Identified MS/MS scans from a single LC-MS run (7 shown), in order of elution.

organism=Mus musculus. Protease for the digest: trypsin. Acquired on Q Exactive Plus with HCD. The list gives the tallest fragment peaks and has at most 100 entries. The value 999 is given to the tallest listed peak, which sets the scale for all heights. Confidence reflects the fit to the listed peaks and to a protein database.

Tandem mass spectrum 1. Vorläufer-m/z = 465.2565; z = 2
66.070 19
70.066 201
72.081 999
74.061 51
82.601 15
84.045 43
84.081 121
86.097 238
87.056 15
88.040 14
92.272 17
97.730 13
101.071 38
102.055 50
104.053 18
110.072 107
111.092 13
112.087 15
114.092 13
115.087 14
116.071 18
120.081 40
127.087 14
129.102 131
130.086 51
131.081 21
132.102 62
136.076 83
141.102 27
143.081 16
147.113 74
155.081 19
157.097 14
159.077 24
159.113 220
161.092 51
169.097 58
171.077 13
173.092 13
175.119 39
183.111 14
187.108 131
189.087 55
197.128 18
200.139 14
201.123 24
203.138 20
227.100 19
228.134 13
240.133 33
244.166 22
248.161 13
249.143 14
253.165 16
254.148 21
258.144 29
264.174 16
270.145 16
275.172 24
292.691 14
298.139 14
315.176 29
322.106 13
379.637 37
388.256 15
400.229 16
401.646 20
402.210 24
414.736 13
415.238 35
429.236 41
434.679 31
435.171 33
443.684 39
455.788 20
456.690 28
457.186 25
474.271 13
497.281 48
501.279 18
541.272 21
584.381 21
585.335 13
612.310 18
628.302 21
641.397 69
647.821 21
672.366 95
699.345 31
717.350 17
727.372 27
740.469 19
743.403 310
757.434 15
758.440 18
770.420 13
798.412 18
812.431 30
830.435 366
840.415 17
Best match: VSASRPEAL, 99%
Share of listed intensity explained: 61%
Bond coverage: 7 of 8
Peaks accounted for: 132.102 is y1 | 203.138 is y2 | 429.236 is y4 | 585.335 is y5 | 672.366 is y6 | 743.403 is y7 | 830.435 is y8 | 187.108 is b2 | 258.144 is b3 | 501.279 is b5 | 727.372 is b7 | 798.412 is b8 | 114.092 is y1-H2O | 812.431 is y8-H2O | 169.097 is b2-H2O | 240.133 is b3-H2O | 159.113 is a2 | 770.420 is a8 | 131.081 is internal SA-CO | 159.077 is internal SA | 227.100 is internal PE | 298.139 is internal PEA | 315.176 is internal ASR | 402.210 is internal SASR | 70.066 is imm(P) | 72.081 is imm(V) | 84.045 is imm(E-H2O) | 86.097 is imm(L/I) | 102.055 is imm(E) | 112.087 is imm(R-NH3)

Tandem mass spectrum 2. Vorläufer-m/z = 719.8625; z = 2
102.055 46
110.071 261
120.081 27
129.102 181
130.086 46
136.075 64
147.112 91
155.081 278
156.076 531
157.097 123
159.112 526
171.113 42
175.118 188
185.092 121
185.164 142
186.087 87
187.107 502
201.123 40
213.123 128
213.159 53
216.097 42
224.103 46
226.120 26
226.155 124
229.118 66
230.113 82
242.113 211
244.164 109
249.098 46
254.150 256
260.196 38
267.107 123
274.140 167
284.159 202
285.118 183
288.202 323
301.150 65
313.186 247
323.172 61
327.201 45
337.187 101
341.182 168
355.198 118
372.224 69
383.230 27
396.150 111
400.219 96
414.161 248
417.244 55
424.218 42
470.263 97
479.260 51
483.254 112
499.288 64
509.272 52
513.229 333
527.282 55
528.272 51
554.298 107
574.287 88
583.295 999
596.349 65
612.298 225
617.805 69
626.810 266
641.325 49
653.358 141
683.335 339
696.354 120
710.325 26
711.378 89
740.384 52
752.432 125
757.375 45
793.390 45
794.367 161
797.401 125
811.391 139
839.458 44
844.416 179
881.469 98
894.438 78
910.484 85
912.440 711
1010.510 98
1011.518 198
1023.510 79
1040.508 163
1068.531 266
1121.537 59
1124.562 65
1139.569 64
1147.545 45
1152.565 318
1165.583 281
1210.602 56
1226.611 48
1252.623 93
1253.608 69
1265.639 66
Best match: SVSPGVTQAVVEEH, 99%
Share of listed intensity explained: 65%
Bond coverage: 11 of 13
Peaks accounted for: 156.076 is y1 | 285.118 is y2 | 414.161 is y3 | 513.229 is y4 | 612.298 is y5 | 683.335 is y6 | 811.391 is y7 | 912.440 is y8 | 1068.531 is y10 | 1165.583 is y11 | 583.295 is y11(2+) | 1252.623 is y12 | 626.810 is y12(2+) | 187.107 is b2 | 274.140 is b3 | 527.282 is b6 | 267.107 is y2-H2O | 396.150 is y3-H2O | 793.390 is y7-H2O | 794.367 is y7-NH3 | 894.438 is y8-H2O | 574.287 is y11-H2O(2+) | 617.805 is y12-H2O(2+) | 509.272 is b6-H2O | 1265.639 is b13-H2O | 159.112 is a2 | 499.288 is a6 | 129.102 is internal GV-CO | 155.081 is internal PG | 157.097 is internal GV | 171.113 is internal AV | 185.092 is internal SP | 201.123 is internal VT | 224.103 is internal SPG-H2O | 229.118 is internal VE | 230.113 is internal TQ | 242.113 is internal SPG | 254.150 is internal PGV | 284.159 is internal VSP | 301.150 is internal TQA | 341.182 is internal VSPG | 355.198 is internal PGVT | 400.219 is internal VTQA | 483.254 is internal PGVTQ | 102.055 is imm(E) | 110.071 is imm(H)

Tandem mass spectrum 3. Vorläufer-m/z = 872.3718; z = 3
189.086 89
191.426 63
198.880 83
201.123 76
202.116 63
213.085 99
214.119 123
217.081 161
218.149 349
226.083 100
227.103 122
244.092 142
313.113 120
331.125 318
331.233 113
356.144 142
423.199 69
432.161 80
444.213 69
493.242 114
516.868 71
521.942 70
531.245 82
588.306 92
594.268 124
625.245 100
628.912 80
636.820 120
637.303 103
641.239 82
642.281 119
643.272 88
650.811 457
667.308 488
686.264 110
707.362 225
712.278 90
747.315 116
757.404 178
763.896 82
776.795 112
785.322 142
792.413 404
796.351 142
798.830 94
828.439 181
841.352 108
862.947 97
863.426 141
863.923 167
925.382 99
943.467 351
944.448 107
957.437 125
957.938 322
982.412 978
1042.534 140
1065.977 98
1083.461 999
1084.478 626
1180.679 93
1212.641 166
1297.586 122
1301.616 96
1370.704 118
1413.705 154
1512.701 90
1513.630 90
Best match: SENESLSPEESENVTGEESSGSMAK as its M+1 isotope, 85%
Share of listed intensity explained: 37%
Bond coverage: 10 of 24
Peaks accounted for: 218.149 is y2 | 493.242 is y5 | 667.308 is y7 | 796.351 is y8 | 925.382 is y9 | 982.412 is y10 | 1083.461 is y11 | 217.081 is b2 | 331.125 is b3 | 747.315 is b7 | 201.123 is y2-NH3 | 313.113 is b3-H2O | 1513.630 is b14-H2O | 189.086 is a2 | 356.144 is internal PEE | 686.264 is internal PEESEN

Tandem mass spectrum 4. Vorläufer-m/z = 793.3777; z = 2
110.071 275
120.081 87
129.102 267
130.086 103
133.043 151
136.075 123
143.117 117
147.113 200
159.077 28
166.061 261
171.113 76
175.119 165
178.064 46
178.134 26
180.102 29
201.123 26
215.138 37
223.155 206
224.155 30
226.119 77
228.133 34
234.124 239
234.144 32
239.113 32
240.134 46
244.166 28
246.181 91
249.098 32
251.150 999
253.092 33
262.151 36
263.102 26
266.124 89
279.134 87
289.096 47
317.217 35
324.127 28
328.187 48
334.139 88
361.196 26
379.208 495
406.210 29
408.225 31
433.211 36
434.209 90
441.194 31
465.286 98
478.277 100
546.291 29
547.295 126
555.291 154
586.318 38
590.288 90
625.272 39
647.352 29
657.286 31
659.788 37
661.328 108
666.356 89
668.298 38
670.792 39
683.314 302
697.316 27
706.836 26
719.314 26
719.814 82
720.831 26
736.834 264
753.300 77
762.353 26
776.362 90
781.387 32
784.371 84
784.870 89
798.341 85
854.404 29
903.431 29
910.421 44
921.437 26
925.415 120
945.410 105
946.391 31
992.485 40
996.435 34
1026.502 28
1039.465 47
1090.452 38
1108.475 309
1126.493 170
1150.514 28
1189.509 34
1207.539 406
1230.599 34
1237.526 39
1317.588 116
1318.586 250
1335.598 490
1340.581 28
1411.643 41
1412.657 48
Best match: LHQVYFDAPSC(+57.02)VK + a sodium ion in place of a proton (+21.982 Da) (site open), 90%
Peaks accounted for: 147.113 is y1 | 246.181 is y2 | 406.210 is y3 | 590.288 is y5 | 661.328 is y6 | 798.341 is y7 | 945.410 is y8 | 1108.475 is y9 | 1207.539 is y10 | 1335.598 is y11 | 668.298 is y11(2+) | 736.834 is y12(2+) | 251.150 is b2 | 379.208 is b3 | 478.277 is b4 | 925.415 is b7 | 1340.581 is b11 | 670.792 is b11(2+) | 129.102 is y1-H2O | 130.086 is y1-NH3 | 1090.452 is y9-H2O | 1317.588 is y11-H2O | 1318.586 is y11-NH3 | 659.788 is y11-NH3(2+) | 361.196 is b3-H2O | 223.155 is a2 | 784.371 is parent-H2O(2+) | 784.870 is parent-NH3(2+) | 228.133 is internal QV | 266.124 is internal HQ | 110.071 is imm(H) | 120.081 is imm(F) | 133.043 is imm(C(cam)) | 136.075 is imm(Y)

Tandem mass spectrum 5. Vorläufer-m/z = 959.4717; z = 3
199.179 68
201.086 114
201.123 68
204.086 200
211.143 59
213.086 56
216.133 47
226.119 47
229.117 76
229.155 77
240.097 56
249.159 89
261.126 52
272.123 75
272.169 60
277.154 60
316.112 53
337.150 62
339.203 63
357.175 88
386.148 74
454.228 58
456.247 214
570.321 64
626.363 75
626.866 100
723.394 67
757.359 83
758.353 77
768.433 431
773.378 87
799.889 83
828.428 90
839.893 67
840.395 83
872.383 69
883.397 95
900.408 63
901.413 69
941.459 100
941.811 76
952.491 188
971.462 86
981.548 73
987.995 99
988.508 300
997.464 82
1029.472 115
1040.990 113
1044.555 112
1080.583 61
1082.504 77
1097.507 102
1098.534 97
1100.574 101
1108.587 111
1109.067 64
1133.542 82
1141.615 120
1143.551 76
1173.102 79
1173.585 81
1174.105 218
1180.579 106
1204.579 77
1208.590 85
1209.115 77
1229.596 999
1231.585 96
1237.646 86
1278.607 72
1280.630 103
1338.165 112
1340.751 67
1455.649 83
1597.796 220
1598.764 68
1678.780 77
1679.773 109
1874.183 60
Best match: AEDSGAEQLASEIEPSREESWVSIKK as its M+1 isotope, 90%
Share of listed intensity explained: 12%
Bond coverage: 8 of 25
Peaks accounted for: 723.394 is y12(2+) | 952.491 is y16(2+) | 987.995 is y17(2+) | 1044.555 is y18(2+) | 1108.587 is y19(2+) | 1173.102 is y20(2+) | 1280.630 is y23(2+) | 1338.165 is y24(2+) | 201.086 is b2 | 316.112 is b3

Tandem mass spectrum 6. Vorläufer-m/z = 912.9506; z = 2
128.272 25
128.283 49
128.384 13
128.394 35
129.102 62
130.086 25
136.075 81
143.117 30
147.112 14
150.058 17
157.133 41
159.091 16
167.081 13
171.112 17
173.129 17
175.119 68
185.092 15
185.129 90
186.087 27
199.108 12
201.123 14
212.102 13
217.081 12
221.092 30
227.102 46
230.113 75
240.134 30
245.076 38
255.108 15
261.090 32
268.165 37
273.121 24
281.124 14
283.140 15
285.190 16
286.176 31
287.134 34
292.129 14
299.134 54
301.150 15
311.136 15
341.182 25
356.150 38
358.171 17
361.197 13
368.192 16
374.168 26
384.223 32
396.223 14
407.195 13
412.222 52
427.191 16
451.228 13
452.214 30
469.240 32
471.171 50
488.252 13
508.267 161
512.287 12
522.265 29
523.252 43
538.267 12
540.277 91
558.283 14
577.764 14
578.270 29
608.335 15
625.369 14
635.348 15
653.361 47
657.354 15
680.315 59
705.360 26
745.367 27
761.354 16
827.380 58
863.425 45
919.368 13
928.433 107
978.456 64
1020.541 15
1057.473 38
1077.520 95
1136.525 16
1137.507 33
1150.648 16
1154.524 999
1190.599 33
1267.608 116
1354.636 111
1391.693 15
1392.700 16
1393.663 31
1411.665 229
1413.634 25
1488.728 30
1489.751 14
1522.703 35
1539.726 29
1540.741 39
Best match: IATQGSLPETFGDFWR, 99%
Share of listed intensity explained: 64%
Bond coverage: 13 of 15
Peaks accounted for: 175.119 is y1 | 361.197 is y2 | 508.267 is y3 | 680.315 is y5 | 827.380 is y6 | 928.433 is y7 | 1057.473 is y8 | 1154.524 is y9 | 577.764 is y9(2+) | 1267.608 is y10 | 1354.636 is y11 | 1411.665 is y12 | 1539.726 is y13 | 185.129 is b2 | 286.176 is b3 | 558.283 is b6 | 1136.525 is y9-H2O | 1137.507 is y9-NH3 | 1393.663 is y12-H2O | 1522.703 is y13-NH3 | 761.354 is y13-H2O(2+) | 268.165 is b3-H2O | 396.223 is b4-H2O | 540.277 is b6-H2O | 653.361 is b7-H2O | 157.133 is a2 | 173.129 is internal SL-CO | 186.087 is internal QG | 199.108 is internal PE-CO | 201.123 is internal SL | 212.102 is internal TQ-H2O | 227.102 is internal PE | 230.113 is internal TQ | 255.108 is internal QGS-H2O | 273.121 is internal QGS | 283.140 is internal ATQ-H2O | 287.134 is internal TQG | 301.150 is internal ATQ | 358.171 is internal ATQG | 374.168 is internal TQGS | 159.091 is imm(W) | 1540.741 is y13 M+1

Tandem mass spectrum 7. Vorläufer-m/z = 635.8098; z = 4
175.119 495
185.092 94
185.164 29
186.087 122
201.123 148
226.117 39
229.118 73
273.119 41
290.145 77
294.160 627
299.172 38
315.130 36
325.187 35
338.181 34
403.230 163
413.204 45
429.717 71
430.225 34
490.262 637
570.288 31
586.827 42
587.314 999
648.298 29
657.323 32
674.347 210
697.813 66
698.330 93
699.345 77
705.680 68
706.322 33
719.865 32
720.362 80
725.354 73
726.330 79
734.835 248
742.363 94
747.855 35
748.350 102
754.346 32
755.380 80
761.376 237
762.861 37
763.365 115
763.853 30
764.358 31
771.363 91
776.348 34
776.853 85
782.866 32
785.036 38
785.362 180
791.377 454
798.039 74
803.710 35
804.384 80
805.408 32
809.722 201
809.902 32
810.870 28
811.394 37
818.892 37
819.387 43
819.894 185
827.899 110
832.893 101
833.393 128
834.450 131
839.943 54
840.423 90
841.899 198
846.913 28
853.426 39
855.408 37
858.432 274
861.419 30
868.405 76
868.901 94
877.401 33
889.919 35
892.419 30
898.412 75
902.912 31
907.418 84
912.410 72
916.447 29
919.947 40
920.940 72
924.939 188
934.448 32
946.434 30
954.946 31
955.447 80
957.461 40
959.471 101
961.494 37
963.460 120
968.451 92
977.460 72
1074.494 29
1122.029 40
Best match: IGQESLEFILVQADTPSSPSIDR plus a calcium ion in place of two protons (+37.947 Da), site not determined, 90%
Peaks accounted for: 175.119 is y1 | 290.145 is y2 | 403.230 is y3 | 490.262 is y4 | 587.314 is y5 | 294.160 is y5(2+) | 674.347 is y6 | 761.376 is y7 | 858.432 is y8 | 429.717 is y8(2+) | 959.471 is y9 | 818.892 is y15(2+) | 892.419 is y16(2+) | 299.172 is b3 | 273.119 is y2-NH3 | 570.288 is y5-NH3 | 657.323 is y6-NH3 | 840.423 is y8-H2O | 185.092 is internal PS | 186.087 is internal GQ | 201.123 is internal SL | 229.118 is internal ID | 315.130 is internal GQE | 413.204 is internal PSID | 819.387 is y15(2+) M+1